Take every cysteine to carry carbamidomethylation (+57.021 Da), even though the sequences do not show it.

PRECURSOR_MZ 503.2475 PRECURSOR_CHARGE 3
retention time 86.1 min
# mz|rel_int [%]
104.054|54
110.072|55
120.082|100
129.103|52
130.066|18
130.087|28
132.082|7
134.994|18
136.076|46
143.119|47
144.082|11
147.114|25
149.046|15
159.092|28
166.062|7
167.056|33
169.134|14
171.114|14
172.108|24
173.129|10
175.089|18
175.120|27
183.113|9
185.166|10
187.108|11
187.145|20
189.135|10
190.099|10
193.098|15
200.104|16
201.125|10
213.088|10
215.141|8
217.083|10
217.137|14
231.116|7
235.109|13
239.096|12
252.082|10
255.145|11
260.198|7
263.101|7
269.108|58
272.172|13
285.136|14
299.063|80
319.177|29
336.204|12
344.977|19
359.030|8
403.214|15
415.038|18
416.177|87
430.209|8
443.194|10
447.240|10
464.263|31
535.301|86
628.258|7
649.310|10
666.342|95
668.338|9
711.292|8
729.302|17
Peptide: MHFPDTLMAQFR(me) [90%]
Formula: C68H102N18O17S2
Calculated monoisotopic mass: 1506.7112 Da
Cleavages seen: 9 of 11
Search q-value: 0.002
Precursor neutral mass: 1506.721 Da
Assigned peaks: 104.05 (Imm-M), 110.07 (Imm-H), 120.08 (Imm-F), 172.11 (y1-NH3), 187.15 (int. TL-CO), 189.14 (y1), 200.10 (int. AQ), 213.09 (int. PD), 215.14 (int. TL), 217.08 (int. DT), 269.11 (b2), 285.14 (int. HF), 319.18 (y2-NH3), 336.20 (y2), 416.18 (b3), 447.24 (y3-NH3), 464.26 (y3), 535.30 (y4), 628.26 (b5), 649.31 (y5-NH3), 666.34 (y5), 711.29 (b6-H2O), 729.30 (b6)

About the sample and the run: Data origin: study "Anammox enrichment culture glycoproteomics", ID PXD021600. Species listed for the study: Candidatus Kuenenia stuttgartensis and Candidatus Brocadia sapporoensis. The protease used was trypsin. Run on Q Exactive, fragmented with HCD.